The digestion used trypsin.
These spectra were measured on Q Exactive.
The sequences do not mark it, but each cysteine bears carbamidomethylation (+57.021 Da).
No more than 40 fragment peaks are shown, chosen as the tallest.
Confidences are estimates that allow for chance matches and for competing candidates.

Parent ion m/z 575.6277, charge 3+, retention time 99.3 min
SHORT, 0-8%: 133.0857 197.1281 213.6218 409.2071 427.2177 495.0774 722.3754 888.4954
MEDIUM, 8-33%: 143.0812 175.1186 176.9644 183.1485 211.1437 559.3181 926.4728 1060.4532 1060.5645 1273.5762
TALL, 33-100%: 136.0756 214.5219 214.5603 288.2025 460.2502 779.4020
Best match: AAVPLSEMFGYVGDLR [99%]
PTMs: none; Molecular formula: C78H121N19O23S; Share of listed intensity explained: 73%; Backbone bonds with an ion: 9 of 15; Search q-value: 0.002
Peak identities:
* 136.08 = immonium Y
* 143.08 = b2
* 175.12 = y1
* 183.15 = int. PL-CO
* 197.13 = int. VP
* 211.14 = int. PL
* 288.20 = y2
* 427.22 = int. PLSE
* 460.25 = y4
* 559.32 = y5
* 722.38 = y6
* 779.40 = y7
* 926.47 = y8
* 1273.58 = y11